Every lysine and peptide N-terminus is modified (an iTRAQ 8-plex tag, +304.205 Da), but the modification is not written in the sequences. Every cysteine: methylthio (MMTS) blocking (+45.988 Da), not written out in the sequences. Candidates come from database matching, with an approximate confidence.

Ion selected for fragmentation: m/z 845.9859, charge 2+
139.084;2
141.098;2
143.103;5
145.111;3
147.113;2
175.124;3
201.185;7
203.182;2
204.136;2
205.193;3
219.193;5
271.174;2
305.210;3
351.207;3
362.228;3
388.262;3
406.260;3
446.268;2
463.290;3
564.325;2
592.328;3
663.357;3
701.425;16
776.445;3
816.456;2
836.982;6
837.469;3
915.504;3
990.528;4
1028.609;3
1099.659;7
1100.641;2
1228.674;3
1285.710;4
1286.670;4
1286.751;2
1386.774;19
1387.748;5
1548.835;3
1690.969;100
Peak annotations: 271.174 y2-NH3 | 305.210 cleaved tag | 406.260 b1 | 446.268 y4 | 463.290 b2 | 564.325 a3 | 592.328 b3 | 663.357 b4 | 701.425 y7 | 776.445 b5 | 816.456 y8 | 836.982 precursor-H2O^2 | 837.469 precursor-NH3^2 | 990.528 b7 | 1028.609 y10 | 1099.659 y11 | 1228.674 y12 | 1285.710 y13 | 1690.969 precursor
Rank 1: TGEAIVDAALSALR, 0.99
Elemental formula: C66[13C]7H127N20[15N]O24
Theoretical neutral mass: 1689.9568 Da
Cleavages seen: 8 of 13
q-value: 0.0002
Source protein: Protein disulfide-isomerase A6 (PDIA6, Q15084)
Organism: Homo sapiens
Precursor neutral mass: 1689.957 Da
Order taken from the database: A8-L10, S11-R14

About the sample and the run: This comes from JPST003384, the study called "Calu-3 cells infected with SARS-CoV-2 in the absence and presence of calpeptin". Origin (species): Homo sapiens. The sample: strain: Calu-3; material: cells. Protein digestion was performed with trypsin. MS/MS acquired on TripleTOF 5600.